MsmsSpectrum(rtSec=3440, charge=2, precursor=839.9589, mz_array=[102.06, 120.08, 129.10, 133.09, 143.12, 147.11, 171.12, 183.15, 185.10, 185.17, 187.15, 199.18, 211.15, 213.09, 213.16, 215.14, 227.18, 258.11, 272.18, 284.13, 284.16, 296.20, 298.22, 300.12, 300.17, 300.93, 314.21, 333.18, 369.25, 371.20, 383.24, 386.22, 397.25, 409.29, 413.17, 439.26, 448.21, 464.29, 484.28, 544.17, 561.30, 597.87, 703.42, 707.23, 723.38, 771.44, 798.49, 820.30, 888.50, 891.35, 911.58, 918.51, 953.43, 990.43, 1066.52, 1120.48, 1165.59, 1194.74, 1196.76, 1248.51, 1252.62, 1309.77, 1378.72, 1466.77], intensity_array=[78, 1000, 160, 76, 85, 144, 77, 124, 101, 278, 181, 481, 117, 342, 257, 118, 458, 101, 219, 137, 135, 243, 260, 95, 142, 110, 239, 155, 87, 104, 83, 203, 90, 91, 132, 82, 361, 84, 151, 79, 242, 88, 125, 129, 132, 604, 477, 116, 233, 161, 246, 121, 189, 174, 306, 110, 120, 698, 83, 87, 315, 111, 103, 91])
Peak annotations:
120.08 imm(F)
1252.62 y12
1066.52 y10
185.17 a2
213.16 b2
296.20 b3-18
314.21 b3
953.43 y9
129.10 y1-18
147.11 y1
723.38 y7
1165.59 y11
409.29 b4-18
1466.77 y14
Best candidate: VITISVIDDGTGFDVK (prob. 99%)
Modified residues: none | Chemical formula: C75H123N17O26 | Mass error: +12.3 ppm | Residues the ladder does not order: V1-I2, G10-V15
Further peaks fit a co-eluting peptide: IIAADPSVLPLNTVVR [z=2] - b2 227.18, b3 298.22, b4 369.25, b5 484.28, y7 798.49, y8 911.58, y11 1194.74, y12 1309.77

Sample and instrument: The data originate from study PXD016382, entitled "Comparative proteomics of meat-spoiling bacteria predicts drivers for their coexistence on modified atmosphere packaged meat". Experimental condition: material: bacterial cells; medium: meat simulation medium; time: exponential growth phase. Digestion protease: trypsin. The mass spectrometer used was Q Exactive HF-X, with HCD as the fragmentation method.